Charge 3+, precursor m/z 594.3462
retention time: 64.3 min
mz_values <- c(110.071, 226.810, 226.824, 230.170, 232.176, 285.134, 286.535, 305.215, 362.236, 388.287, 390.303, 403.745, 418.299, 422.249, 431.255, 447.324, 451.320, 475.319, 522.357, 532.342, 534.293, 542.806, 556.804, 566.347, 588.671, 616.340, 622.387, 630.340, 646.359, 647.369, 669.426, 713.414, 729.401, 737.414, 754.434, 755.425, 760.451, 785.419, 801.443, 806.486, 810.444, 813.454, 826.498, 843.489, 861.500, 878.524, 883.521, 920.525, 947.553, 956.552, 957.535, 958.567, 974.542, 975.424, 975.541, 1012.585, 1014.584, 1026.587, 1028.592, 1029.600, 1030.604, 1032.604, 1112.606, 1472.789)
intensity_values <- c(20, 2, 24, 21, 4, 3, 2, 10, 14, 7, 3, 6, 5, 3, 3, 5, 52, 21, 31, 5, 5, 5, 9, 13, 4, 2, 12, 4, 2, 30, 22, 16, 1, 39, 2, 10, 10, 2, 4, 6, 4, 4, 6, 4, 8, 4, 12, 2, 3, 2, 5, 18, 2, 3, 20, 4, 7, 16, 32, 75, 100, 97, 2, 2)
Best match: [TMTpro]-INDLTNHFAK[TMTpro]
Confidence: almost certain, 99%
Next best: none
Formula: C68[13C]14H131N17[15N]4O22; Monoisotopic mass: 1780.0129 Da; Explained intensity: 30%; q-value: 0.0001; From protein: Small ribosomal subunit protein uS15 (rpsO, Q6MMS3); Protein positions: 36-45; Taxon: Bdellovibrio bacteriovorus; Order not shown by the fragments: none
Annotation: 451.32 is y1; 522.36 is y2; 647.37 is b3; 669.43 is y3; 975.54 is b6; 110.07 is imm. H; 305.22 is tag ion; 760.45 is b4; 556.80 is b7++; 861.50 is b5; 403.75 is y4++; 806.49 is y4; 957.54 is b6-H2O; 532.34 is b2; 418.30 is b1; 843.49 is b5-H2O; 588.67 is precursor-NH3+++; 630.34 is b8++; 947.55 is a6; 390.30 is a1; 1112.61 is b7; 616.34 is y8-H2O++; 920.53 is y5

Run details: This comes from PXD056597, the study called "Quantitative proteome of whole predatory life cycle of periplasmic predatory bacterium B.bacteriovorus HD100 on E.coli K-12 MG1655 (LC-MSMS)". Species: Bdellovibrio bacteriovorus HD100. Sample details: strain: HD100 and K-12 MG1655; material: cell pellet; genotype: wild type; medium: Ca/HEPES buffer. Protease used: trypsin. The experiment used Orbitrap Fusion Lumos as its mass spectrometer.